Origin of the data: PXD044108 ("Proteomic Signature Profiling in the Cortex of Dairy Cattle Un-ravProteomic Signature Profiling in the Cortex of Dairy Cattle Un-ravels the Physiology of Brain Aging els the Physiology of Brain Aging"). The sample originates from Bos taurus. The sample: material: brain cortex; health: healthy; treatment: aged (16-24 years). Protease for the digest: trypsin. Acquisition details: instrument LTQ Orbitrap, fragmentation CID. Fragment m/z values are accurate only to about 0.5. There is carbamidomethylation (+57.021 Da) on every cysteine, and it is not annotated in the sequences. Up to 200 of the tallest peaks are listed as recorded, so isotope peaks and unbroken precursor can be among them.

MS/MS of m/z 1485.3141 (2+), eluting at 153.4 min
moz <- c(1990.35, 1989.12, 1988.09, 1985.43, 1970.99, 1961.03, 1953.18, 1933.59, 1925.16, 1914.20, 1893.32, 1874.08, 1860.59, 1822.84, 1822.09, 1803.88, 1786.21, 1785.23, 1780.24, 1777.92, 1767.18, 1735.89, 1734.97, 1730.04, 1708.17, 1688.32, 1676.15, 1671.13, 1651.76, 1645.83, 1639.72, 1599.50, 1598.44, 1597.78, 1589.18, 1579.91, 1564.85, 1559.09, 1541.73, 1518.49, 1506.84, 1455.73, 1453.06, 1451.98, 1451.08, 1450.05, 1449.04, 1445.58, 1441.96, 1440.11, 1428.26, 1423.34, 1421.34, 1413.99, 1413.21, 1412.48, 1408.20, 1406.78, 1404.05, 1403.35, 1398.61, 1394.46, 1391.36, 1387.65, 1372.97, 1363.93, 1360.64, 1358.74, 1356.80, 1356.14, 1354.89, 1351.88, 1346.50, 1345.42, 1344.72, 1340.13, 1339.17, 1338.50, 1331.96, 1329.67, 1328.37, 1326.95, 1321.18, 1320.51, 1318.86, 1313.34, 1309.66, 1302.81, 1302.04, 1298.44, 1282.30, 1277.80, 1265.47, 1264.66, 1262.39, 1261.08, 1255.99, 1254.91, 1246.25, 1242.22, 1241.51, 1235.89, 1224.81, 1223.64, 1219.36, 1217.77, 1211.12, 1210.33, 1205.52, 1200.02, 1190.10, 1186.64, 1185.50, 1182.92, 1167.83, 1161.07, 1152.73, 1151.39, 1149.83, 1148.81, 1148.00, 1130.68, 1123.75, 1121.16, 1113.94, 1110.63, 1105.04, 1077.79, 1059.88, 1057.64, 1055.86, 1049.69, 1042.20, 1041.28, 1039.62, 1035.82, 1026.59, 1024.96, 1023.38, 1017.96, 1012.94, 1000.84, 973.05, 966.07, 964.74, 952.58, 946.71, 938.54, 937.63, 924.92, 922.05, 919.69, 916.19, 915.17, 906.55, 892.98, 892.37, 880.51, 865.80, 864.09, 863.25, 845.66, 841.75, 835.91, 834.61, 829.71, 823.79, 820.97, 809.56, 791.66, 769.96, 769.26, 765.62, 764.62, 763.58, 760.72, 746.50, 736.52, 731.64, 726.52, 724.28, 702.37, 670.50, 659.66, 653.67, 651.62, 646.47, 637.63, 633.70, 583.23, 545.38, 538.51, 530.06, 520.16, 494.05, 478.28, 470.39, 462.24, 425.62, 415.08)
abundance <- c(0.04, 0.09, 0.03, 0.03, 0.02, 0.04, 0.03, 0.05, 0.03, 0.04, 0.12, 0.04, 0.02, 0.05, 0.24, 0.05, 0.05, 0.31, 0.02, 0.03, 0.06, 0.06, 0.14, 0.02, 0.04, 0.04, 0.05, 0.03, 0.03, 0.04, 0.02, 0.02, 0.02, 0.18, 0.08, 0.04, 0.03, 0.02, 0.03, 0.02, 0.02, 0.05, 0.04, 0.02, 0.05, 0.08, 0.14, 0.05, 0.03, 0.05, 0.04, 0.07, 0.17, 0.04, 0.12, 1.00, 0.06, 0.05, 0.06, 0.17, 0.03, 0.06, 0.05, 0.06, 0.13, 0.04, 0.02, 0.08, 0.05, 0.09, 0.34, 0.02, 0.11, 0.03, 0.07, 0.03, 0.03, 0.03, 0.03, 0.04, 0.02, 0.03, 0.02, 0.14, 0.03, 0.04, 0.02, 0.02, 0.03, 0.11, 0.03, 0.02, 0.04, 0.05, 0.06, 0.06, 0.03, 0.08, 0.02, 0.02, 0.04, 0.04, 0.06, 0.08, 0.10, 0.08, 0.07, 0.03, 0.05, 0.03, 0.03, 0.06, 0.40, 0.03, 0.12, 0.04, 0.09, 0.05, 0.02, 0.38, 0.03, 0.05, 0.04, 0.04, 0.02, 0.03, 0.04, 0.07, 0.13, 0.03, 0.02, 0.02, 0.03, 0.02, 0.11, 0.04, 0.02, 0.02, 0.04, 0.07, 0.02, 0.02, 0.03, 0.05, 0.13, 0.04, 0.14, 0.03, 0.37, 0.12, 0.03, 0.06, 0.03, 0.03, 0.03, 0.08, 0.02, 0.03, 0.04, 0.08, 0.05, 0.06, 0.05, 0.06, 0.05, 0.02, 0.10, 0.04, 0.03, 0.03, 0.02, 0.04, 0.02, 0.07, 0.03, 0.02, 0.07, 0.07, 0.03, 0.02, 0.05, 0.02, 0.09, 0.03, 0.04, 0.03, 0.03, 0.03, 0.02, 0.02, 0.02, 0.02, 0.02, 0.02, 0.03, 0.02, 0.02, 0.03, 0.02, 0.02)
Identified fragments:
670.50 y6
937.63 y9 +PAV
1597.78 y15
1734.97 y16 +H
1822.09 y17 +S
538.51 b5
764.62 b7 +LL
964.74 b9 +VT
1077.79 b10 +L
1148.81 b11 +A
1235.89 b12 +S
1372.97 b13 +H
1785.23 b17
1219.36 b23^2
1254.91 b24^2 +A
1298.44 b25^2 +S
1412.48 b27^2 +LD
1167.83 y11-H2O
1579.91 y15-H2O
1989.12 y19-NH3
746.50 b7-H2O
845.66 b8-H2O
946.71 b9-H2O
1059.88 b10-H2O
1217.77 b12-H2O
1767.18 b17-H2O
1914.20 b18-H2O
1354.89 b13-H2O or b26^2
765.62 b7+i
938.54 y9+i
1149.83 b11+i
1735.89 y16+i
1786.21 b17+i
Best hit: LLSHSLLVTLASHLPSDFTPAVHASLDK
Est. probability: 98%
PTMs: none
Molecular formula: C135H217N35O40
Intensity explained: 39%
Residues the ladder does not order: L1-S5, V8-T9, L14-D17, F18-T19, P20-V22, L26-D27